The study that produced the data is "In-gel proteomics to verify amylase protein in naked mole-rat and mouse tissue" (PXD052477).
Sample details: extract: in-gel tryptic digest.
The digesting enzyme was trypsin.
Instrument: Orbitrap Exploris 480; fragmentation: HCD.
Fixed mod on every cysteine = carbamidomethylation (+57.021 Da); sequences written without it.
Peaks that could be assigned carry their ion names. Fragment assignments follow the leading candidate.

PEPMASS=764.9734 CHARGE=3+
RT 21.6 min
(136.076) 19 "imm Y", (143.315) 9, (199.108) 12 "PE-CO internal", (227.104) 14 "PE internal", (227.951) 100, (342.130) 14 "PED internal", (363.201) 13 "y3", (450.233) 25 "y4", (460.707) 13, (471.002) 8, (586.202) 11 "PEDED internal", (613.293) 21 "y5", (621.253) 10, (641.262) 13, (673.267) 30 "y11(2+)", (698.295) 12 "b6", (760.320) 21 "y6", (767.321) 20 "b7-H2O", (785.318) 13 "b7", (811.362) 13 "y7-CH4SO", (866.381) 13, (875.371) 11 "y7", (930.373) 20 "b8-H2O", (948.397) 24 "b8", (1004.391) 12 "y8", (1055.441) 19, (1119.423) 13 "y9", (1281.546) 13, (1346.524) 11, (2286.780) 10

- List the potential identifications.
  - LM(ox)DHGQSYPEDEDM(ox)YSTRS (very high, 99%)

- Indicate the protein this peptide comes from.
  MICOS complex subunit (Apool, A0AAX6QLP6, Heterocephalus glaber), residues 267 to 285.

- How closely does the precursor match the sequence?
  The calculated value is m/z 764.9722, and the resulting error is +1.6 ppm.

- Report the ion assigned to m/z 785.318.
  m/z 785.318 = b7; the first 7 residues (LMDHGQS), charge 1+.

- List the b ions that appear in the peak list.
  b6, b7 and b8.